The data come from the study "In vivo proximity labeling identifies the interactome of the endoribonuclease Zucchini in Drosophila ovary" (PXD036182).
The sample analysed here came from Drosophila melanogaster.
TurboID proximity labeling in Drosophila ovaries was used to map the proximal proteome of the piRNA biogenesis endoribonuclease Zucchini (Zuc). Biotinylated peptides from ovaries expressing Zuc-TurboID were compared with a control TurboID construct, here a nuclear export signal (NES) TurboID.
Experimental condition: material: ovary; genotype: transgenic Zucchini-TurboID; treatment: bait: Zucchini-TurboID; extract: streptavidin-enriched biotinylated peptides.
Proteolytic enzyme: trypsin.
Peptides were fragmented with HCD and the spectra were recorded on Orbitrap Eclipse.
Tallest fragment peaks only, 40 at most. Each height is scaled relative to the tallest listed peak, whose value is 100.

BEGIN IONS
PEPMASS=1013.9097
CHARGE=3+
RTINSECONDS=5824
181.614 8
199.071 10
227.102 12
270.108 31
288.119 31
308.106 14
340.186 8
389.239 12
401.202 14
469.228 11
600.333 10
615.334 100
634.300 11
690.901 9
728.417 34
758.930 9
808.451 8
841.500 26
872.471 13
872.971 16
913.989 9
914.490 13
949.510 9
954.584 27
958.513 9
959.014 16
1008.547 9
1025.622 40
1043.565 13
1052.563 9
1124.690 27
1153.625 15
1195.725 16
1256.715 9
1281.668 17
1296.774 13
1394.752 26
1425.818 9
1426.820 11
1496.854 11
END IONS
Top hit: DTALKAGQRIVNLYAETAVALLLPELEK
Certainty: 99%
Modified residues: none
Molecular formula: C137H231N35O42
Calculated mass: 3038.7016 Da
Precursor error: +1.9 ppm
Matched intensity: 80%
Bonds covered: 15 of 27
Annotated peaks:
- 199.071: b2-18
- 227.102: internal-PE
- 270.108: b3-18
- 288.119: b3
- 340.186: internal-LPE
- 389.239: y3
- 401.202: b4
- 469.228: internal-PELE
- 600.333: b6
- 615.334: y5
- 690.901: b13^2+
- 728.417: y6
- 841.500: y7
- 872.471: b16^2+
- 872.971: b16^2+ iso1
- 913.989: b17-18^2+
- 914.490: b17-17^2+
- 949.510: b18-18^2+
- 954.584: y8
- 958.513: b18^2+
- 959.014: b18^2+ iso1
- 1025.622: y9
- 1043.565: b20^2+
- 1124.690: y10
- 1195.725: y11
- 1296.774: y12
- 1425.818: y13
- 1426.820: y13 iso1
- 1496.854: y14
Probable co-eluting peptide: FC[Carbamidomethyl]LNVIQTTLSMLTASTK, 2+, precursor 1014.53. Ions: b2 308.106, b5 634.300, y10 1052.563, y12 1281.668, y13 1394.752